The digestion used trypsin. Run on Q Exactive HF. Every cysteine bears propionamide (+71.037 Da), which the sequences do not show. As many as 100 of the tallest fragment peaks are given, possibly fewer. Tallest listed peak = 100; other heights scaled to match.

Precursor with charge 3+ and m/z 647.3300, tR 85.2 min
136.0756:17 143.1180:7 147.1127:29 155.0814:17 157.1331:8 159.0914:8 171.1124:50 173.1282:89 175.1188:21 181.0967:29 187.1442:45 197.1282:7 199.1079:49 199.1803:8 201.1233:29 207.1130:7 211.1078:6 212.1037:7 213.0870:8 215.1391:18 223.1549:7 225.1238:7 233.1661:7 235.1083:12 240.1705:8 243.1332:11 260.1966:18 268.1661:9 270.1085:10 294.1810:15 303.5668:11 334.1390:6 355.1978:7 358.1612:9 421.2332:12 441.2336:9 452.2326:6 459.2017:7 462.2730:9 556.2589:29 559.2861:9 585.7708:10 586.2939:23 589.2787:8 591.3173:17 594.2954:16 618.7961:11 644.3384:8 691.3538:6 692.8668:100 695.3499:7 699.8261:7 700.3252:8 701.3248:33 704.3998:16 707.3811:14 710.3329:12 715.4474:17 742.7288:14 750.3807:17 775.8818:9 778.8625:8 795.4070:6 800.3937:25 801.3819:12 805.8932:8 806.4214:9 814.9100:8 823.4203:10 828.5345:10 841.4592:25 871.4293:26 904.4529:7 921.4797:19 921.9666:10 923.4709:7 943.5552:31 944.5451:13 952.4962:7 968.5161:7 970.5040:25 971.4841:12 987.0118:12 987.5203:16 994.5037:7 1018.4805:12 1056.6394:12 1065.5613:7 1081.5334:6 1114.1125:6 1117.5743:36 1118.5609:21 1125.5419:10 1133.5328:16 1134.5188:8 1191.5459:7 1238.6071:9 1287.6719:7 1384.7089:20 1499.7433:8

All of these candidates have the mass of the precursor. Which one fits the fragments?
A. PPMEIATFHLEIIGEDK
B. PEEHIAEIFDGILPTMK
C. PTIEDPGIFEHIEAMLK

It's C: PTIEDPGIFEHIEAMLK.

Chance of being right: 0.99
Assigned peaks: y1 (147.1127); PG internal (155.0814); a2 (171.1124); b2-H2O (181.0967); TI-CO internal (187.1442); TI-H2O internal (197.1282); b2 (199.1079); DP internal (213.0870); TI internal (215.1391); IE-H2O internal (225.1238); IE internal (243.1332); y2 (260.1966); PGI internal (268.1661); DPG internal (270.1085); b3-H2O (294.1810); IED internal (358.1612); y7^2 (421.2332); b4 (441.2336); y4 (462.2730); b5 (556.2589); y9^2 (559.2861); y5 (591.3173); b11^2 (618.7961); y11^2 (644.3384); y12^2 (692.8668); y6 (704.3998); b7 (710.3329); y13^2 (750.3807); y14-H2O^2 (805.8932); y14^2 (814.9100); b8 (823.4203); y7 (841.4592); y16^2 (921.9666); y9 (1117.5743); y11 (1287.6719); y13 (1499.7433)